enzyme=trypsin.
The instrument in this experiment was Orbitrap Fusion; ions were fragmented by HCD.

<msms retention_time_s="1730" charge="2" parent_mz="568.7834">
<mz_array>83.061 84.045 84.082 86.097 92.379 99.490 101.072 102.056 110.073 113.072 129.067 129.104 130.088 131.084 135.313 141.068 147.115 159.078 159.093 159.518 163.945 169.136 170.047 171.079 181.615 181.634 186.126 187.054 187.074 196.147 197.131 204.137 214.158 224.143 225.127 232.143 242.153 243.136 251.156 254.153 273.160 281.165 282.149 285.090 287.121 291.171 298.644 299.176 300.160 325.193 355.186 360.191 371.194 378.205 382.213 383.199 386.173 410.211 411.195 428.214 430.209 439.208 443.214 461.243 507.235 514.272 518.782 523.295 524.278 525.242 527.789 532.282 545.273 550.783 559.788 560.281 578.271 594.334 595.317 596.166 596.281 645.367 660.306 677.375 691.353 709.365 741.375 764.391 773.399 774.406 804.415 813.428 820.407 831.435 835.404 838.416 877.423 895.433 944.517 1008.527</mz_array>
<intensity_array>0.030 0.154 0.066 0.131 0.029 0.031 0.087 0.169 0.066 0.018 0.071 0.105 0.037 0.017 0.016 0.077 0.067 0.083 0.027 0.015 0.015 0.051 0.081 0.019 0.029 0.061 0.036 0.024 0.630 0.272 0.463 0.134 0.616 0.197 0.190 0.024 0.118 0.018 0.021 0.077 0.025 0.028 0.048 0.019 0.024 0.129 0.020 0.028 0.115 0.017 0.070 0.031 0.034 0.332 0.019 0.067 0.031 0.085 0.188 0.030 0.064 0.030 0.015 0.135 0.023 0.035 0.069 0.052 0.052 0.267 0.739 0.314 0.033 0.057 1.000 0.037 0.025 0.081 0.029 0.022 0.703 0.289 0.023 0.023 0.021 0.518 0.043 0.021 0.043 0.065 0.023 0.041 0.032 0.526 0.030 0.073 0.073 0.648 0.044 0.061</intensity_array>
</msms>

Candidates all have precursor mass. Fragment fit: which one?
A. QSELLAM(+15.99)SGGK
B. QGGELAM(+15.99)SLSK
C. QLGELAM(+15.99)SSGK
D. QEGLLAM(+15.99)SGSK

C, i.e. QLGELAM(+15.99)SSGK.

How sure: confident
Fragment assignments: 559.79 (prec-H2O 2+), 596.28 (y6), 895.43 (y9), 187.07 (int(GE)), 214.16 (a2), 831.44 (y9-CH4SO), 709.37 (y7), 378.21 (y4), 532.28 (y6-CH4SO), 645.37 (y7-CH4SO), 525.24 (y5), 224.14 (b2-H2O), 225.13 (b2-NH3), 411.20 (b4-NH3), 102.06 (immonium E), 84.05 (immonium E-H2O), 461.24 (y5-CH4SO), 204.14 (y2), 86.10 (immonium L/I), 291.17 (y3), 242.15 (b2), 300.16 (int(LGE)), 129.10 (y1-H2O), 101.07 (a1), 410.21 (b4-H2O), 159.08 (int(GE-CO)), 594.33 (b6-H2O), 877.42 (y9-H2O), 838.42 (y8), 355.19 (y7 2+), 147.12 (y1), 84.08 (immonium K-NH3), 774.41 (y8-CH4SO), 1008.53 (y10), 523.30 (b5-H2O), 524.28 (b5-NH3), 282.15 (b3-NH3), 944.52 (y10-CH4SO), 741.38 (b7-H2O), 130.09 (y1-NH3), 560.28 (prec-NH3 2+), 186.13 (y2-H2O), 820.41 (y8-H2O), 360.19 (y4-H2O), 595.32 (b6-NH3), 281.17 (b3-H2O), 299.18 (b3), 273.16 (y3-H2O), 578.27 (y6-H2O), 507.24 (y5-H2O), 691.35 (y7-H2O), 298.64 (y6 2+), 243.14 (int(EL))